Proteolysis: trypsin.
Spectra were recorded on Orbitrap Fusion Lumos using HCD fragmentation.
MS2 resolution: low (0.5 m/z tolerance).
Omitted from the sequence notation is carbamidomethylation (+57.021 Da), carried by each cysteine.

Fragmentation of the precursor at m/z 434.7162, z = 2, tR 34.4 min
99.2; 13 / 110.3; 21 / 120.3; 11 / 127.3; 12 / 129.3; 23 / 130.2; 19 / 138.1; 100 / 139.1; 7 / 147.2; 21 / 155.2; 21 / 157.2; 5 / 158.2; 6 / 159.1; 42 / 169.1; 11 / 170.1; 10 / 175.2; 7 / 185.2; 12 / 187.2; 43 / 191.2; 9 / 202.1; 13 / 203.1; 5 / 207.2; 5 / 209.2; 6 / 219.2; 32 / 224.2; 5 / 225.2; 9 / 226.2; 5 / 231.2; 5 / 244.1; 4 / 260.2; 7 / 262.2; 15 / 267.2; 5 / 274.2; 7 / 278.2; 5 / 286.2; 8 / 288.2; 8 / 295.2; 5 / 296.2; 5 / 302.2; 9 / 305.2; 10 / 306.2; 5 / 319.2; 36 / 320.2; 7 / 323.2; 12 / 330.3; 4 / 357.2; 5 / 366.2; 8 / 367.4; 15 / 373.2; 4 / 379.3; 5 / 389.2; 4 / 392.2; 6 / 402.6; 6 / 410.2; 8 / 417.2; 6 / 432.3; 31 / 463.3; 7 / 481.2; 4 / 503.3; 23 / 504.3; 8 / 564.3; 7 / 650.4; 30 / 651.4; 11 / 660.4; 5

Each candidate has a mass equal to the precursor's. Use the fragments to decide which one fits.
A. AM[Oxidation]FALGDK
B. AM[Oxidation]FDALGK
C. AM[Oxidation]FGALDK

A; AM[Oxidation]FALGDK.

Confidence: 0.99
Explained peaks: 147.2: y1 | 262.2: y2 | 319.2: y3 | 432.3: y4 | 503.3: y5 | 650.4: y6 | 219.2: b2 | 366.2: b3 | 302.2: y3-NH3 | 191.2: a2 | 504.3: y5 13C | 651.4: y6 13C